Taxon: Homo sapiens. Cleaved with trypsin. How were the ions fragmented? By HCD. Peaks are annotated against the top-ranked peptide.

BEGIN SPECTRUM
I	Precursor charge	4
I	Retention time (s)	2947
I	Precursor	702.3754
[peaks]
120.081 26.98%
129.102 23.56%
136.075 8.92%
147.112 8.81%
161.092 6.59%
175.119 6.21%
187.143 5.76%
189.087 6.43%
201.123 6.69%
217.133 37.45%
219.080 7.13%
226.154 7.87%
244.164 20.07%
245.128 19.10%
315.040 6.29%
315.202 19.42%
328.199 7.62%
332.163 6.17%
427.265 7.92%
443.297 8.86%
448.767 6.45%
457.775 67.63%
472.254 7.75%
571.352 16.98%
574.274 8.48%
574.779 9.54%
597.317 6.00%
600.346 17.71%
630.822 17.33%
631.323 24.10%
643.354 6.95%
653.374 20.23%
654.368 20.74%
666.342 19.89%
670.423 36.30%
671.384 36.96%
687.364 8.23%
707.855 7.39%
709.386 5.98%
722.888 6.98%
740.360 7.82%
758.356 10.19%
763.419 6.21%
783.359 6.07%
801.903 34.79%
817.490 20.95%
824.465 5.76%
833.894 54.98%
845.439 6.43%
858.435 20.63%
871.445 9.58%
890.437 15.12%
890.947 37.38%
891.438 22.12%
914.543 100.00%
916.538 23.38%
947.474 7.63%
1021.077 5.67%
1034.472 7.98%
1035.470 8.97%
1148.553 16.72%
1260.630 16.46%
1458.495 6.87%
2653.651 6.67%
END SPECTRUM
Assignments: y(1) at 147.112, y(2) at 244.164, y(3) at 315.202, y(4) at 443.297, y(5) at 571.352, y(6) at 670.423, y(7) at 817.490, y(8) at 914.543, y(8)++ at 457.775, y(21)+++ at 824.465, b(2) at 189.087, b(14)++ at 833.894, b(15)++ at 890.437, y(1)-H2O at 129.102, y(2)-H2O at 226.154, b(8)-CH4SO at 845.439, a(2) at 161.092, internal PF-CO at 217.133, internal M[+15.9949]A at 219.080, internal PF at 245.128, internal QKA at 328.199, internal M[+15.9949]AL at 332.163, internal VQKA at 427.265, internal PFVQ at 472.254, internal PFVQK at 600.346, internal PFVQKA at 671.384, immonium F at 120.081, immonium Y at 136.075
Peptide: TSM[+15.9949]ALLFEHRYSVDLLPFVQKAPK
Confidence: 0.99
Next best: none close
PTMs: oxidation on M3; Elemental formula: C130H204N32O35S; Monoisotopic mass: 2805.4888 Da; Precursor mass error: -5.8 ppm; Protein: Lactosylceramide alpha-2,3-sialyltransferase (ST3GAL5, Q9UNP4); Position in protein: 127-150; Organism: Homo sapiens